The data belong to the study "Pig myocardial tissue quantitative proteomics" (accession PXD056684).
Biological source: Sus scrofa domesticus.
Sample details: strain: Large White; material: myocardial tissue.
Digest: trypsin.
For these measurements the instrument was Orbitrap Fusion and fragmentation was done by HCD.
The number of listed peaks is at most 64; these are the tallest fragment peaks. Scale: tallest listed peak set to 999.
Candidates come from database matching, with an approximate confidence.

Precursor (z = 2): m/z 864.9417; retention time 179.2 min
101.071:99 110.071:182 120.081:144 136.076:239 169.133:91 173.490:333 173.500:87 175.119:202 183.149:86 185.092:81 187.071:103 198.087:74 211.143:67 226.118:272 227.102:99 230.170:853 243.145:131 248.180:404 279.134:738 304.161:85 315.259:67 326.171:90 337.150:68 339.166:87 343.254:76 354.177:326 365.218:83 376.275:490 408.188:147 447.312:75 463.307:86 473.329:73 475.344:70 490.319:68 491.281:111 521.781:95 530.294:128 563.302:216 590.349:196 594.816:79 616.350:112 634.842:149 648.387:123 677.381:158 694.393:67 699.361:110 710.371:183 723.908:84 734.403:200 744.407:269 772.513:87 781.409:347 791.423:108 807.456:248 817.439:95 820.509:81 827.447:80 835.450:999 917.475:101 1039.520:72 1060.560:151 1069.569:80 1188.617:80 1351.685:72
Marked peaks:
279.13: y2
491.28: b2
590.35: b3
677.38: b4
734.40: b5
835.45: b6
1060.56: b8
1188.62: b9
1351.69: b10
817.44: b6-H2O
807.46: a6
354.18: PQQ internal
101.07: Q immonium
120.08: F immonium
136.08: Y immonium
230.17: intact tag
Top candidate: [+229.1629]-FNVSGTPQQYVPY 99%
Modified residues: a TMT 6/10/11-plex tag on the N-terminus
Chemical formula: C78[13C]4H118N17[15N]O23
Precursor error: -1.9 ppm
Matched intensity: 43%
Species: Sus scrofa
Stretches of unproven order: F1-N2, P7-Q8, P12-Y13